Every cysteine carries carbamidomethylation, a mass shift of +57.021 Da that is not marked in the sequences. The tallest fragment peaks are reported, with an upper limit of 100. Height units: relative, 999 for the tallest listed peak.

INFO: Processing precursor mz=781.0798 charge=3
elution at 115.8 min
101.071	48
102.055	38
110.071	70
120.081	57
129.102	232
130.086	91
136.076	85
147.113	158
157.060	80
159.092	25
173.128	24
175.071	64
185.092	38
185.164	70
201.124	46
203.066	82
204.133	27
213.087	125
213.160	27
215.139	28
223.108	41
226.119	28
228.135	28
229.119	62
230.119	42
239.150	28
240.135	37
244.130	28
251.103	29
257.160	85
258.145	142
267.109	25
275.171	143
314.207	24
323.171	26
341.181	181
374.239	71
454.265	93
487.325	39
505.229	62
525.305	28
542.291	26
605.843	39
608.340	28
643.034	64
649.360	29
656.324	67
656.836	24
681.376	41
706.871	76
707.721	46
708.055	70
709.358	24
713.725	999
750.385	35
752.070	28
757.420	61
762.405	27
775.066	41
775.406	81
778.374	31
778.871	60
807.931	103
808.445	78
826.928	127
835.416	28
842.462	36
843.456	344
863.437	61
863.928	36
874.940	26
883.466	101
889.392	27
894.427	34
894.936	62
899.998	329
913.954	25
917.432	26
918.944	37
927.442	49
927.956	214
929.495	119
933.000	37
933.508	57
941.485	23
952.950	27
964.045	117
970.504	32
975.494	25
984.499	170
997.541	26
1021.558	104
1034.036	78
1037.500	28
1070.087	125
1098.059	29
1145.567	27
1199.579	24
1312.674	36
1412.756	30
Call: SDPDKLATVRITDSPEEIVQK
Confidence in the match: firm
PTMs: none
Chemical formula: C100H169N27O37
Precursor mass error: +0.1 ppm
Matched intensity: 72%
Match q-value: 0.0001
From protein: Tryptophan--tRNA ligase, mitochondrial (WARS2, Q9UGM6)
Protein's organism: Homo sapiens
Measured neutral mass: 2340.218 Da
Identified fragments:
- 713.725: y19+++
- 843.456: y15++
- 899.998: y16++
- 129.102: y1-H2O
- 927.956: b17++
- 341.181: int(PDK)
- 984.499: b18++
- 147.113: y1
- 275.171: y2
- 258.145: y2-NH3
- 213.087: int(DP)
- 1070.087: y19++
- 929.495: y8
- 964.045: y17++
- 1021.558: y18++
- 807.931: y14++
- 454.265: int(PDKL)
- 130.086: y1-NH3
- 257.160: y2-H2O
- 203.066: b2
- 775.406: precursor-NH3+++
- 1034.036: b19++
- 706.871: b13++
- 374.239: y3
- 185.164: int(IV-CO)
- 656.324: b6
- 175.071: a2
- 863.437: b16++
- 757.420: y13++
- 101.071: immonium Q
- 201.124: int(TV)
- 681.376: y18+++
- 775.066: precursor-H2O+++
- 487.325: y4
- 185.092: int(SP)
- 102.055: immonium E
- 918.944: b17-H2O++
- 842.462: y7
- 750.385: b14++
- 649.360: b12++
- 1098.059: b20++
- 525.305: int(PDKLA)
- 752.070: y20+++
- 215.139: int(IT)
- 228.135: int(VQ)
- 244.130: int(DK)
- 213.160: int(IV)
- 1145.567: y10
- 542.291: b10++
- 975.494: b18-H2O++
- 709.358: b7-H2O
- 173.128: int(TV-CO)

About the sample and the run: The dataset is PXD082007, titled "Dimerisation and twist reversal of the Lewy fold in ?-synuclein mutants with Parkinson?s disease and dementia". Species of origin: Homo sapiens. Sample conditions: material: brain; extract: sarkosyl-insoluble fraction; method: label-free LC-MS/MS, Q Exactive Plus. The peptides result from digestion with trypsin. Peptide fragmentation: HCD.